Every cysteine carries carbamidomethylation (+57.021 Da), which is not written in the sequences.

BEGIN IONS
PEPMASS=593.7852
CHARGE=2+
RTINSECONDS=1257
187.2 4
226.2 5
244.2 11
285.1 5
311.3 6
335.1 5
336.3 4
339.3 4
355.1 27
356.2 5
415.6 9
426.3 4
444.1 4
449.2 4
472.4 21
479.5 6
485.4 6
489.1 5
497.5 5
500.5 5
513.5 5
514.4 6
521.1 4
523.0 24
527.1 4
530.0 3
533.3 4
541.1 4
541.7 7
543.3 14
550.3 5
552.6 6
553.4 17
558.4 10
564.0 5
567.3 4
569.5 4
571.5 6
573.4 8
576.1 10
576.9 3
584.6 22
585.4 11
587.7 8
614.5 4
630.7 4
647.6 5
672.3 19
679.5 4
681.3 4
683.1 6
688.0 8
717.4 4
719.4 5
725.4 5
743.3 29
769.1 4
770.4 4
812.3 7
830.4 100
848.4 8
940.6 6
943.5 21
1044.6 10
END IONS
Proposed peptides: {"AATISAEAHCR": "secure"}
Mods: only the fixed ones; Calculated monoisotopic mass: 1185.5561 Da; Mass error: -0.2 ppm; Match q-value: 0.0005; Residues whose order the peaks leave open: A8-H9, C10-R11
Fragment ions:
- b3-H2O, 226.2
- b3, 244.2
- y2, 335.1
- b4-H2O, 339.3
- y7++, 415.6
- b5-H2O, 426.3
- y3 or y8++, 472.4
- y9++, 523.0
- y4, 543.3
- y10++, 558.4
- y5, 672.3
- y6-H2O, 725.4
- y6, 743.3
- y7-H2O, 812.3
- y7, 830.4
- y8, 943.5
- y9, 1044.6

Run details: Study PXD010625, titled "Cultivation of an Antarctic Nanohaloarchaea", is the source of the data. Recorded for this sample: run type: fraction series; organism: Candidatus Nanohaloarchaeum antarcticus with Halorubrum lacusprofundi (enrichment co-culture); material: cells (whole cell protein extract); extract: SDS-PAGE gel slice, in-gel trypsin digest; fraction: gel slice below 52 kDa. Enzyme: trypsin. Spectrometer: Orbitrap Fusion Lumos. Fragments were measured at unit resolution, so match them within 0.5 m/z.